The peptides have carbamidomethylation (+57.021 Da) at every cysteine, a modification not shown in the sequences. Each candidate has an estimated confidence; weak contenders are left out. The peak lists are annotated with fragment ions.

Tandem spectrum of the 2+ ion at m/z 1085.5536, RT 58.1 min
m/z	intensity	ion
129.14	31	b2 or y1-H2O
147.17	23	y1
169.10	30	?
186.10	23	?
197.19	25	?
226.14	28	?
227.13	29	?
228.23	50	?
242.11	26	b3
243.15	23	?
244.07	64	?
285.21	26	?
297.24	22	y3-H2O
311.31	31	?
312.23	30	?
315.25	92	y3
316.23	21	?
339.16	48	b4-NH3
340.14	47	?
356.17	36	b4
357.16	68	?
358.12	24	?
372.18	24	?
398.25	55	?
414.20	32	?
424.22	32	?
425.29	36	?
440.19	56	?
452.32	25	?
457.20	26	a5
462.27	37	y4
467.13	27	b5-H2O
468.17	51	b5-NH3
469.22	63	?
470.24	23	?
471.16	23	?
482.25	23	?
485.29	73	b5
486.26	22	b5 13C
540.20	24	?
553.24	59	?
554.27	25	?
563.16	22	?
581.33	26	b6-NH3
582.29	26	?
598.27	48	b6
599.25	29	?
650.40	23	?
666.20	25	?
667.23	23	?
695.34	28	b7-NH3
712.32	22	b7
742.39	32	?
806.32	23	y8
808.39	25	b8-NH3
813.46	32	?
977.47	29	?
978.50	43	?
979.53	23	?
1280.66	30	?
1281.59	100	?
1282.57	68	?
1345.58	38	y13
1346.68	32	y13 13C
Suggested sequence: AGLNEINLPELQ(+0.98)AGSSIM(+15.99)PAK - 90%
Modified residues: deamidation on Q12 and oxidation on M18; Monoisotopic mass: 2169.0987 Da; Mass error: -2.8 ppm; Share of listed intensity explained: 33%; Bond coverage: 10 of 20; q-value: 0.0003; From protein: Aspartate ammonia-lyase (aspA, Q8XDS0); Residues: 307-327; Taxon: Escherichia coli; Order taken from the database: A1-L3, P9-A13, G14-I17, P19-A20

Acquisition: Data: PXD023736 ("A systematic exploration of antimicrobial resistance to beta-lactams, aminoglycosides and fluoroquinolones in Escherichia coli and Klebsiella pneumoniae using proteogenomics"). organism=Escherichia coli. Sample conditions: material: cell pellet; medium: Mueller-Hinton II broth; time: overnight culture. Digested with trypsin. Acquisition details: instrument Orbitrap Fusion Lumos, fragmentation HCD. Fragment m/z values are accurate only to about 0.5.